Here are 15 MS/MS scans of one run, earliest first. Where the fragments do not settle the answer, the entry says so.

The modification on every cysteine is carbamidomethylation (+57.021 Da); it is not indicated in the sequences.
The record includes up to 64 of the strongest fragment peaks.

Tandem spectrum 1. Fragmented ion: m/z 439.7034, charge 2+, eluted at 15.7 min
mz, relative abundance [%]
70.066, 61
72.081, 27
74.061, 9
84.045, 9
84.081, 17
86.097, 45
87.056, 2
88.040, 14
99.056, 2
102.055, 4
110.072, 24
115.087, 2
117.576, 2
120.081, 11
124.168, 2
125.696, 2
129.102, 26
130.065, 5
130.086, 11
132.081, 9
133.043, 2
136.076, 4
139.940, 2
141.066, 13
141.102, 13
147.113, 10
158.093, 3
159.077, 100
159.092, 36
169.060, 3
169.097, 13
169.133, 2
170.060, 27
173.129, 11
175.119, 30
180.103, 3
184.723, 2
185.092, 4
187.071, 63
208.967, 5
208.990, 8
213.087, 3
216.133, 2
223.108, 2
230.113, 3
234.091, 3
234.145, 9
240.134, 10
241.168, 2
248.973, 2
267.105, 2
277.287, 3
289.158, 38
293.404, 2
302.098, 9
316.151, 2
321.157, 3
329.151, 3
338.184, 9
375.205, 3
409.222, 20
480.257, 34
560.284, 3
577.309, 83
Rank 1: DADPAAYR (confident)
Matched intensity: 58%
Backbone bonds with an ion: 6 of 7
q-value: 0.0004
Peak labels:
70.066: imm(P)
88.040: a1
136.076: imm(Y)
141.102: int. PA-CO
158.093: y1-NH3
159.077: a2
169.060: b2-H2O
169.097: int. PA
175.119: y1
185.092: int. DP-CO
187.071: b2
213.087: int. DP
240.134: int. PAA
289.158: y5++
302.098: b3
321.157: y2-NH3
338.184: y2
409.222: y3
480.257: y4
560.284: y5-NH3
577.309: y5

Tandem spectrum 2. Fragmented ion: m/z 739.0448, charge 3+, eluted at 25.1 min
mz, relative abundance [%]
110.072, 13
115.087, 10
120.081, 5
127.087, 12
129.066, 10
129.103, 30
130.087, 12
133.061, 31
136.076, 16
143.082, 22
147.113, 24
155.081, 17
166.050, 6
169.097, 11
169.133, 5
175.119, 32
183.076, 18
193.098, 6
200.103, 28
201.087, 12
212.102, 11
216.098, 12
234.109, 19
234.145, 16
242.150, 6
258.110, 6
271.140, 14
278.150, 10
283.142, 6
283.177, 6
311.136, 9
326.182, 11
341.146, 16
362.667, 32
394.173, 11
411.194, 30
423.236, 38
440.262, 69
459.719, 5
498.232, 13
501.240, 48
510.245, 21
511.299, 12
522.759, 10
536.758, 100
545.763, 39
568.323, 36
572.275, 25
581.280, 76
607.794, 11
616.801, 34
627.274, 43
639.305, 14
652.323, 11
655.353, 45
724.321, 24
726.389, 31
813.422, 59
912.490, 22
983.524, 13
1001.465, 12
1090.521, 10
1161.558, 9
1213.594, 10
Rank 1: RPEDEPPPTAAAAVSASGAPPAR (confident)
Matched intensity: 71%
Backbone bonds with an ion: 17 of 22
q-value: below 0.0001
Organism: Felis catus
Peak labels:
115.087: int. AA-CO
129.066: int. GA
143.082: int. AA
169.097: int. AP
175.119: y1
216.098: int. ASG
242.150: int. AAV
326.182: y3-NH3
362.667: b6++
411.194: b7++
423.236: y4-NH3
440.262: y4
459.719: b8++
498.232: b4
501.240: b9-H2O++
510.245: b9++
511.299: y5
536.758: b10-H2O++
545.763: b10++
568.323: y6
572.275: b11-H2O++
581.280: b11++
607.794: b12-H2O++
616.801: b12++
627.274: b5
652.323: b13++
655.353: y7
724.321: b6
726.389: y8
813.422: y9
912.490: y10
983.524: y11
1001.465: b9-H2O
1090.521: b10
1161.558: b11

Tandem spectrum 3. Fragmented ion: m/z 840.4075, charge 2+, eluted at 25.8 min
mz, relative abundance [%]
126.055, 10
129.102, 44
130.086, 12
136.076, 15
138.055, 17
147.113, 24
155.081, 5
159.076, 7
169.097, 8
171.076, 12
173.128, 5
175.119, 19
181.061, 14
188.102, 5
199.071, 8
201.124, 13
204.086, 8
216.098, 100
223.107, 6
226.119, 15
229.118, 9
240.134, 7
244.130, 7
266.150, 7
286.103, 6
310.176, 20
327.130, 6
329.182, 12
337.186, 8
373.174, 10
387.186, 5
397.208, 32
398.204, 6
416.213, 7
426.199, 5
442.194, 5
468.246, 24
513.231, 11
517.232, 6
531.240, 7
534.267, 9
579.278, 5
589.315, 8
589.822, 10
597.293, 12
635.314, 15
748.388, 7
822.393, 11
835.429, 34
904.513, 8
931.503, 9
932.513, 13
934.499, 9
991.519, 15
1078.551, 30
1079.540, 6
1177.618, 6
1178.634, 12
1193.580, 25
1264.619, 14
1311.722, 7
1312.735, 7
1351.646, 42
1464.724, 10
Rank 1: SQISADSGVSLTSGSQR (confident)
Matched intensity: 50%
Backbone bonds with an ion: 12 of 16
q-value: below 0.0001
Organism: Felis catus
Peak labels:
159.076: int. SA
173.128: int. IS-CO
175.119: y1
188.102: a2
199.071: b2-NH3
201.124: int. IS
216.098: b2
226.119: int. SGV-H2O
244.130: int. SGV
329.182: b3
387.186: int. ISAD
398.204: b4-H2O
416.213: b4
517.232: y5-NH3
534.267: y5
597.293: y12++
635.314: y6
748.388: y7
835.429: y8
934.499: y9
991.519: y10
1078.551: y11
1193.580: y12
1264.619: y13
1351.646: y14
1464.724: y15

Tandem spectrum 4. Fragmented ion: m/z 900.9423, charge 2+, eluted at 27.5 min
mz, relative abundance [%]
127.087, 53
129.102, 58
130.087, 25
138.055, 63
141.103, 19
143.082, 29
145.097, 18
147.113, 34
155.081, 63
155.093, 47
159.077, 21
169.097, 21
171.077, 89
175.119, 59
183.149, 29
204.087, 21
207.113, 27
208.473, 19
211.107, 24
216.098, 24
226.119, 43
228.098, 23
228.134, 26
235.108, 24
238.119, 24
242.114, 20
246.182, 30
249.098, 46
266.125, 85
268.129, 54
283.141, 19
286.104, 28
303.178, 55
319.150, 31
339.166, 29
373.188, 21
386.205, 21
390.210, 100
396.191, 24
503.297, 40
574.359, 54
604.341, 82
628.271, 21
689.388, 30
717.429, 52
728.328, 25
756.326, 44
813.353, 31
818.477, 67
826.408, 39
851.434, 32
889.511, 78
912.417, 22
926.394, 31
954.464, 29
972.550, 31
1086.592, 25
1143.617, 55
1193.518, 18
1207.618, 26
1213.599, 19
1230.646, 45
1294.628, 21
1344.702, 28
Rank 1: FSGTNSGNM[Oxidation]ATLTISGAR (confident)
Matched intensity: 35%
Backbone bonds with an ion: 11 of 17
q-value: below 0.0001
Organism: Felis catus
Peak labels:
175.119: y1
207.113: a2
216.098: int. SGA
235.108: b2
303.178: y3
373.188: y4-NH3
390.210: y4
503.297: y5
604.341: y6
717.429: y7
818.477: y8
889.511: y9
972.550: y10-CH4SO
1086.592: y11-CH4SO
1143.617: y12-CH4SO
1207.618: y12
1230.646: y13-CH4SO
1294.628: y13

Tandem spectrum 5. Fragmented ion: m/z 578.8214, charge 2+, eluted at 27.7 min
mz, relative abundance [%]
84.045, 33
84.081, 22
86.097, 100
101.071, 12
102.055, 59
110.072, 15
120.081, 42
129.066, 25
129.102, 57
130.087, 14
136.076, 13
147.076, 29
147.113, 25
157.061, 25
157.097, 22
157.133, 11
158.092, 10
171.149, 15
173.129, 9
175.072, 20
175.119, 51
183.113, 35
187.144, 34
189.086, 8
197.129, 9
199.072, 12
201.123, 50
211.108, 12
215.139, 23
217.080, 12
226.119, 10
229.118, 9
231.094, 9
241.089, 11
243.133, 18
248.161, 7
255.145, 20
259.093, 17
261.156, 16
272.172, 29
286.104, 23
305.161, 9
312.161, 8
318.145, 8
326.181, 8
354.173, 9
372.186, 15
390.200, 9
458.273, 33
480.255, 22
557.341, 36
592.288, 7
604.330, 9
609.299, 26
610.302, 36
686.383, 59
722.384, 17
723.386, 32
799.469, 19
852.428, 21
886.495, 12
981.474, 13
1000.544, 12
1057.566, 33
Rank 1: VGGGSIEVSVPR (confident)
Matched intensity: 41%
Backbone bonds with an ion: 9 of 11
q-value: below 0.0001
Organism: Felis catus
Peak labels:
84.045: imm(E-H2O)
86.097: imm(L/I)
102.055: imm(E)
129.102: a2
157.097: b2
158.092: y1-NH3
175.119: y1
255.145: y2-NH3
272.172: y2
458.273: y4
557.341: y5
686.383: y6
799.469: y7
886.495: y8
1000.544: y10
1057.566: y11

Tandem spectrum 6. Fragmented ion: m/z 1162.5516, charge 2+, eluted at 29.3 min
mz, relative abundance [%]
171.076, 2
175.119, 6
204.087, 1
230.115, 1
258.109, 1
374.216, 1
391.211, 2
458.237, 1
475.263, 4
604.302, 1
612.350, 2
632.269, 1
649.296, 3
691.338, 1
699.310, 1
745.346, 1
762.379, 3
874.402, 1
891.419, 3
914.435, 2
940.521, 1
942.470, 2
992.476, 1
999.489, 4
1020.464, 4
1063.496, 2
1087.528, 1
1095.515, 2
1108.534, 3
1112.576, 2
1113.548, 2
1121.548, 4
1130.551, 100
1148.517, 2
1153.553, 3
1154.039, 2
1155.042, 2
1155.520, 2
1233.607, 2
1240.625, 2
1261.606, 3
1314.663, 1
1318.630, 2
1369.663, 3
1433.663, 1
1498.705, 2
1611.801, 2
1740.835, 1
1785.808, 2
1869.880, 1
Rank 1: AYREELEEQLGPM[Oxidation]ASETQAR (confident)
Matched intensity: 83%
Backbone bonds with an ion: 13 of 19
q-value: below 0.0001
Organism: Felis catus
Peak labels:
175.119: y1
374.216: y3
391.211: b3
458.237: y4-NH3
475.263: y4
604.302: y5
632.269: b5-NH3
649.296: b5
691.338: y6
745.346: b6-NH3
762.379: b6
874.402: b7-NH3
891.419: b7
942.470: y9-CH4SO
992.476: a8
999.489: y10-CH4SO
1020.464: b8
1063.496: y10
1112.576: y11-CH4SO
1130.551: prec-CH4SO++
1148.517: b9
1153.553: prec-H2O++
1154.039: prec-NH3++
1233.607: a10
1240.625: y12-CH4SO
1261.606: b10
1318.630: b11
1369.663: y13-CH4SO
1433.663: y13
1611.801: y15-CH4SO
1740.835: y16-CH4SO
1869.880: y17-CH4SO

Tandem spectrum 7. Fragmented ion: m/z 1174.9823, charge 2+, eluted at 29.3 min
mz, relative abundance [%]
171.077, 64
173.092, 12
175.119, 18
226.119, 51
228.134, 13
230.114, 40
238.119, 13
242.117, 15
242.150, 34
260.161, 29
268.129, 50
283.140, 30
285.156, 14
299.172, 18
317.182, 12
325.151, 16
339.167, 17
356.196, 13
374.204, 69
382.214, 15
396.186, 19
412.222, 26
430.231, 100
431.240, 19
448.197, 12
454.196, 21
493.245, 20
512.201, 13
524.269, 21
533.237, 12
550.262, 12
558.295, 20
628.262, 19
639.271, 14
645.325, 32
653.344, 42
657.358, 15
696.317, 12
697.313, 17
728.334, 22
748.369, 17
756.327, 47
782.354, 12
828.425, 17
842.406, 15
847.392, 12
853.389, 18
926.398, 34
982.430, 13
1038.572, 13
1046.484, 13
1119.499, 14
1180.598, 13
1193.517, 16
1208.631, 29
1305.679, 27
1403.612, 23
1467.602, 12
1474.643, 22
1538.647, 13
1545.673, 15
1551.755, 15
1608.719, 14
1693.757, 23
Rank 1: TQYEAM[Oxidation]AASNM[Oxidation]HEAEEWYR (fairly confident)
Matched intensity: 15%
Backbone bonds with an ion: 9 of 18
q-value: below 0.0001
Organism: Felis catus
Peak labels:
175.119: y1
230.114: b2
524.269: y3
782.354: y5
853.389: y6
982.430: y7
1119.499: y8
1403.612: y11-CH4SO
1467.602: y11
1474.643: y12-CH4SO
1538.647: y12
1545.673: y13-CH4SO

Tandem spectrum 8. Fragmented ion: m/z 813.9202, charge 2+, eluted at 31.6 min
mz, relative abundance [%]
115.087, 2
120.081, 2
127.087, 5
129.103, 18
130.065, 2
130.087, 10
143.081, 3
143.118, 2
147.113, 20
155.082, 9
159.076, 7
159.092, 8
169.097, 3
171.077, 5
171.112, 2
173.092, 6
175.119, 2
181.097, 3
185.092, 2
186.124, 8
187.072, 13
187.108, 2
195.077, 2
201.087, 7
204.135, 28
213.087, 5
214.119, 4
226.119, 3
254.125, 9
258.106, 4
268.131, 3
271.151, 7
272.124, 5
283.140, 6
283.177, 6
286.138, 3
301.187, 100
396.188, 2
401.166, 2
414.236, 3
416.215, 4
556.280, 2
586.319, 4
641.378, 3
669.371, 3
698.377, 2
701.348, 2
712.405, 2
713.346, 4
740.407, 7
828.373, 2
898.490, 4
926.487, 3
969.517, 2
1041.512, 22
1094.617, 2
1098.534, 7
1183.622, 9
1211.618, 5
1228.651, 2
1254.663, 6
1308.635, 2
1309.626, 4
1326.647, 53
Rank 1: NRPTSIAWDGLDPGK (confident)
Matched intensity: 79%
Backbone bonds with an ion: 11 of 14
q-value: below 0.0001
Organism: Felis catus
Peak labels:
127.087: int. PG-CO
129.103: y1-H2O
130.087: y1-NH3
143.118: int. GL-CO
147.113: y1
155.082: int. PG
159.092: imm(W)
171.112: int. GL
185.092: int. DP-CO
186.124: y2-H2O
187.108: y2-NH3
204.135: y2
213.087: int. DP
254.125: b2-NH3
268.131: int. PTS-H2O
271.151: b2
283.177: y3-H2O
286.138: int. PTS
301.187: y3
401.166: int. DGLD
416.215: y4
556.280: b5
586.319: y6
641.378: a6
669.371: b6
701.348: y7
740.407: b7
898.490: a8
926.487: b8
1041.512: b9
1098.534: b10
1183.622: a11
1211.618: b11
1308.635: b12-H2O
1309.626: b12-NH3
1326.647: b12

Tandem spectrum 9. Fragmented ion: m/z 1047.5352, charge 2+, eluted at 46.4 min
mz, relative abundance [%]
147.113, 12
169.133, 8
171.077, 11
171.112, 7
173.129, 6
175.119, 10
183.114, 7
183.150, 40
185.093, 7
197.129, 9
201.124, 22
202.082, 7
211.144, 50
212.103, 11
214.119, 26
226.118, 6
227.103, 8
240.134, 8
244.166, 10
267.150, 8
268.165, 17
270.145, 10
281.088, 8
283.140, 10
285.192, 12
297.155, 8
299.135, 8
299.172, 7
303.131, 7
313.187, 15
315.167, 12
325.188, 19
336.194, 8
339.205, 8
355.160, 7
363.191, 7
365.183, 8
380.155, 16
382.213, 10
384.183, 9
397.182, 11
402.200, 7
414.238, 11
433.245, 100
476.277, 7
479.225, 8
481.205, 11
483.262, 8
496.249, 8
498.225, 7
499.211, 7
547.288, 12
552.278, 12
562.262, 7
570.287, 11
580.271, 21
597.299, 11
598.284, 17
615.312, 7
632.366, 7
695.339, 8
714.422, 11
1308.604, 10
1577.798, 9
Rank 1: IGQSLSSLTCSAEQGVLSEK (fairly confident)
Matched intensity: 7%
Backbone bonds with an ion: 7 of 19
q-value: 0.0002
Organism: Felis catus
Peak labels:
147.113: y1
171.112: b2
299.172: b3
363.191: y3
476.277: y4
632.366: y6
1308.604: y12

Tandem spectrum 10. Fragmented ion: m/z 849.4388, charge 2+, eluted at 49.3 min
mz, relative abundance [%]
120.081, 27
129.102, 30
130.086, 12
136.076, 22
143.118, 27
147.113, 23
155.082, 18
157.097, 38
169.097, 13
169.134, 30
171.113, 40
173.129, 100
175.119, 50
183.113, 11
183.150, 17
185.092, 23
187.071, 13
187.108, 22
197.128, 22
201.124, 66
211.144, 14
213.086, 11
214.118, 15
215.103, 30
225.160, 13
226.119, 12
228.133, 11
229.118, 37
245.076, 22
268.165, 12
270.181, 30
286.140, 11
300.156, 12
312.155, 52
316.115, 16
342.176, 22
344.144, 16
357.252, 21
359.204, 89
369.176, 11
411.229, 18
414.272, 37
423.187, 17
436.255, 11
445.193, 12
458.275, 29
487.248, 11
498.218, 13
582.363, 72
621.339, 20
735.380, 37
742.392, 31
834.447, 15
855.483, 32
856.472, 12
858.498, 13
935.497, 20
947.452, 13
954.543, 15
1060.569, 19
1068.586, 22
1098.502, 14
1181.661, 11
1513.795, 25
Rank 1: SPPENLSDLGAIESLR (tentative)
Peak labels:
157.097: a2
175.119: y1
185.092: b2
487.248: y4-NH3
858.498: y8
1060.569: y10
1513.795: y14

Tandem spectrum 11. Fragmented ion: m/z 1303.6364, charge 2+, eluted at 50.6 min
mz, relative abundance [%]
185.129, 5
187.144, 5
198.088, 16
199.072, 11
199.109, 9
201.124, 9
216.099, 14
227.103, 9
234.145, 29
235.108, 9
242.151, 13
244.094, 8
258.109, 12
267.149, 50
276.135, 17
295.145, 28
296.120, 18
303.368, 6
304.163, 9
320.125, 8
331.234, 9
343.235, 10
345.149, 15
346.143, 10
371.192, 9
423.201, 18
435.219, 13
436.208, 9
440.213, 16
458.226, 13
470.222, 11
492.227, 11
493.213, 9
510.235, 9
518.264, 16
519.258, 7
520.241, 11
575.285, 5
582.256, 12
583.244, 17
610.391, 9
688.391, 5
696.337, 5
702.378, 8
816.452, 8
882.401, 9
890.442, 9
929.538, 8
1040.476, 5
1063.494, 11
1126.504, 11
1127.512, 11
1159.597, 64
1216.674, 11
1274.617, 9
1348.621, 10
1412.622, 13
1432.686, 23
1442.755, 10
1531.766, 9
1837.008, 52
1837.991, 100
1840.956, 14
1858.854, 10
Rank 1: IQESLIDM[Oxidation]EVSADPTATLTAAEER (fairly confident)
Matched intensity: 18%
Backbone bonds with an ion: 9 of 23
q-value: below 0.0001
Organism: Felis catus
Peak labels:
242.151: b2
304.163: y2
371.192: b3
440.213: b4-H2O
458.226: b4
575.285: y5
1159.597: y11
1274.617: y12
1432.686: y14
1531.766: y15

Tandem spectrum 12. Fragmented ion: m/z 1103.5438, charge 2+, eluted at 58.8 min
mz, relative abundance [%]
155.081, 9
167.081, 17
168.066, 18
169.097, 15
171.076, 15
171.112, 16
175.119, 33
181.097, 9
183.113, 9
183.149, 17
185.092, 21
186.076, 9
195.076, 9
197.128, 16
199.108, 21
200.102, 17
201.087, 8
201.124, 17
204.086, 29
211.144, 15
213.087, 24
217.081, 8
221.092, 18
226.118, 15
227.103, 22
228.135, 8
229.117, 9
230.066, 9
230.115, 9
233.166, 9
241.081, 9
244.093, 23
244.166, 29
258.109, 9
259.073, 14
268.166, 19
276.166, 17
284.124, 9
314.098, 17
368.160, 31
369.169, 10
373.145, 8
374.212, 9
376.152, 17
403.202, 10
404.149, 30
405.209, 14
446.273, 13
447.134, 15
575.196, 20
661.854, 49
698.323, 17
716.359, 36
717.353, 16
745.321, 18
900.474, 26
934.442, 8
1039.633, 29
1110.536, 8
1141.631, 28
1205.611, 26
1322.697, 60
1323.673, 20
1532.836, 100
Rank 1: DSEDQVPLPPLDALPVDETR (fairly confident)
Matched intensity: 32%
Backbone bonds with an ion: 9 of 19
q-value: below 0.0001
Organism: Felis catus
Peak labels:
175.119: y1
276.166: y2
314.098: b3-H2O
405.209: y3
447.134: b4
575.196: b5
661.854: y12++
716.359: y6
900.474: y8
1322.697: y12
1532.836: y14

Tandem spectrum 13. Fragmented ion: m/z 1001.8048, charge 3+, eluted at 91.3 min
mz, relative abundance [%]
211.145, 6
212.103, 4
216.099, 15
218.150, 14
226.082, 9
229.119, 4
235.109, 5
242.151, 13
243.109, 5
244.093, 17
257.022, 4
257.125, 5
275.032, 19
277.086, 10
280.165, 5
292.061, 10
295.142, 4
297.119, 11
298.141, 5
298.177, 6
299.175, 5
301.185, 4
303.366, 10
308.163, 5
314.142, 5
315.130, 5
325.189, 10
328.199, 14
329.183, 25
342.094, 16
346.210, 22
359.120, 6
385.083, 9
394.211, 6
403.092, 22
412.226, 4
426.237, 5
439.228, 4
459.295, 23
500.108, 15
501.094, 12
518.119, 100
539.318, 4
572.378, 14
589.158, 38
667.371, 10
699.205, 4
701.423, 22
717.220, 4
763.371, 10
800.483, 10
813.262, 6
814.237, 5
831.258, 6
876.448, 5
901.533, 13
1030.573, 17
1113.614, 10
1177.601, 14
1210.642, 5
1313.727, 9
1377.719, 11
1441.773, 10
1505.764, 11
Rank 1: CDQDAQNPLSAGLQGASLM[Oxidation]ETVELLQAK (fairly confident)
Matched intensity: 41%
Backbone bonds with an ion: 11 of 27
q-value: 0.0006
Organism: Felis catus
Peak labels:
216.099: int. SAG
218.150: y2
242.151: int. AGL
257.125: int. QGA
280.165: int. PLS-H2O
298.177: int. PLS
315.130: int. QDA
325.189: int. NPL
328.199: y3-H2O
329.183: y3-NH3
346.210: y3
359.120: int. DQD
426.237: int. PLSAG
459.295: y4
539.318: int. PLSAGL
572.378: y5
701.423: y6
800.483: y7
901.533: y8
1030.573: y9
1113.614: y10-CH4SO
1177.601: y10
1313.727: y12-CH4SO
1377.719: y12
1505.764: y14

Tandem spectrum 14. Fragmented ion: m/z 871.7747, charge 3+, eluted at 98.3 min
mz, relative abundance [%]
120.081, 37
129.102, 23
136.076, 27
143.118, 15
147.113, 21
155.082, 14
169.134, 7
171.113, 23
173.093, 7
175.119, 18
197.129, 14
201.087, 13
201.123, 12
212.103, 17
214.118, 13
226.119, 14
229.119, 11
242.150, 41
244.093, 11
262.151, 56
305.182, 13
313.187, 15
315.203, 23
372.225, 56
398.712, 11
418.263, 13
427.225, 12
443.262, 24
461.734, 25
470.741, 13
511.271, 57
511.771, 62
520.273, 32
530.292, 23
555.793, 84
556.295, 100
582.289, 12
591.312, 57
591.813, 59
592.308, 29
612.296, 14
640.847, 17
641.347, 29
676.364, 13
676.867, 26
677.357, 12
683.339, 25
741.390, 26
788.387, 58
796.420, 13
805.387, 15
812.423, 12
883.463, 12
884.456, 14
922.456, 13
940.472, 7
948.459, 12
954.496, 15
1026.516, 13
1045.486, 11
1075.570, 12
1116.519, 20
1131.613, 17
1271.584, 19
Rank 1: [Gln->pyro-Glu]-QKEVNENFAIDLIAEQPVSGADSR (fairly confident)
Matched intensity: 16%
Backbone bonds with an ion: 7 of 23
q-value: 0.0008
Organism: Felis catus
Peak labels:
120.081: imm(F)
175.119: y1
262.151: y2
582.289: b5
788.387: y8
812.423: y16-H2O++
1045.486: y10
1116.519: y11
1271.584: b11

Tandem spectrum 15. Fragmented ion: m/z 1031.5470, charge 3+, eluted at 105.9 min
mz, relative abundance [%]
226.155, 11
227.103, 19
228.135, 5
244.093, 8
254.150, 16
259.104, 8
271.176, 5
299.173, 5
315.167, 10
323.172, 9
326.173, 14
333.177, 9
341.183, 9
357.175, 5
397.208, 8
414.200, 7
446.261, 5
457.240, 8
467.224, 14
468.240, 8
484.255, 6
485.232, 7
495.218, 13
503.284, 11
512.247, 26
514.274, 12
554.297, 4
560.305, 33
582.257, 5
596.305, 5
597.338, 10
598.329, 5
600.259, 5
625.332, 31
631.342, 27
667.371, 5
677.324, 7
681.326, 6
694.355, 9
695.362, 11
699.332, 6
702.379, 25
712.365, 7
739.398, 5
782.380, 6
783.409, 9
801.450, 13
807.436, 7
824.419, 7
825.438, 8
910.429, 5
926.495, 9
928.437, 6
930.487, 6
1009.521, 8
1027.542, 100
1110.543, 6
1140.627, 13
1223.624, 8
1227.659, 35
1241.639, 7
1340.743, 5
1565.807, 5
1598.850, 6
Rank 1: GEGAGIDVTGAVTLPGVSGNISLPEVAAGGLEGK (confident)
Matched intensity: 72%
Backbone bonds with an ion: 19 of 33
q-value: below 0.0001
Organism: Felis catus
Peak labels:
227.103: int. PE
228.135: int. NI
244.093: b3
254.150: int. PGV
259.104: int. SGN
299.173: int. GAGI
315.167: y3-H2O
326.173: int. PEV
333.177: y3
341.183: int. PGVS
357.175: int. AGID
397.208: int. PEVA
446.261: y4
457.240: y10-NH3++
467.224: b6-H2O
485.232: b6
503.284: y5
512.247: int. PGVSGN
514.274: y11++
560.305: y6
582.257: b7-H2O
600.259: b7
631.342: y7
681.326: b8-H2O
699.332: b8
702.379: y8
801.450: y9
910.429: b11-H2O
926.495: y20++
928.437: b11
930.487: y10
1027.542: y11
1110.543: b13-H2O
1140.627: y12
1223.624: b14-H2O
1227.659: y13
1241.639: b14
1340.743: y14
1598.850: y17

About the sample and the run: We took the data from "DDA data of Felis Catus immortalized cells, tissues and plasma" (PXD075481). The analysed material came from Felis catus. Tissue homogenized in 8 M urea, reduced (TCEP), alkylated (iodoacetamide), trypsin digested, C18 cleaned; nanoLC DDA on Q Exactive HF, mostly 4 h gradients, three replicate runs per tissue. The digesting enzyme was trypsin. Peptides were fragmented with HCD and the spectra were recorded on Q Exactive HF.